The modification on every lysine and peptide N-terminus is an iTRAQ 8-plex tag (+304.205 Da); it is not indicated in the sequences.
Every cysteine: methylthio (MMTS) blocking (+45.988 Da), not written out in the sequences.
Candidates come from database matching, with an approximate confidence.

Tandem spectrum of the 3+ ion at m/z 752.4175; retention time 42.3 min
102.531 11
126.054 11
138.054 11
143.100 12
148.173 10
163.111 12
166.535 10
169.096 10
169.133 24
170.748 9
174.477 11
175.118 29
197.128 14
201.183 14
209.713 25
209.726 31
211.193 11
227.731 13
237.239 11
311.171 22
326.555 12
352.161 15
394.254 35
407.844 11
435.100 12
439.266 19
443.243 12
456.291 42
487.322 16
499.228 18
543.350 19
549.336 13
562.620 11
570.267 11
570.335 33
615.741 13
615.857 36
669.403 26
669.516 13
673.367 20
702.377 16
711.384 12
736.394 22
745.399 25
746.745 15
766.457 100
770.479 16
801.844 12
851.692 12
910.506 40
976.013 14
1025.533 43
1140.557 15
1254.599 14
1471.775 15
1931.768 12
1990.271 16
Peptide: VRVQLTNDDGSPVNPAIR 0.99
Mods: only the fixed ones | Molecular formula: C89[13C]7H163N30[15N]O31 | Calculated mass: 2254.2336 Da | Error: -1.3 ppm | Share of listed intensity explained: 61% | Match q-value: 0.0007 | Order not shown by the fragments: V1-Q4, L5-T6, G10-S11, P15-I17
Assigned peaks: y7 766.457 | y10 1025.533 | y4 456.291 | y9 910.506 | b8(2+) 615.857 | b4(2+) 394.254 | y5 570.335 | y1 175.118 | y6 669.403 | b11(2+) 745.399 | internal PV-CO 169.133 | b11-H2O(2+) 736.394 | internal PVN 311.171 | b9(2+) 673.367 | b2-NH3 543.350 | y4-NH3 439.266 | b4-NH3 770.479 | b11-H2O 1471.775 | parent-NH3(3+) 746.745 | y11 1140.557 | y12 1254.599 | internal PV 197.128 | b16-NH3(2+) 976.013 | b7-H2O(2+) 549.336 | internal PA 169.096

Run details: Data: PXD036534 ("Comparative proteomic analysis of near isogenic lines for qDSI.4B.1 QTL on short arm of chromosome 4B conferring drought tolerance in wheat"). The sample derives from Triticum aestivum. Recorded for this sample: strain: near-isogenic line pair qDSI.4B.1-8; material: flag leaf; time: 7 days after anthesis; fraction: 8. For digestion, trypsin was used. The experiment used Q Exactive HF as its mass spectrometer.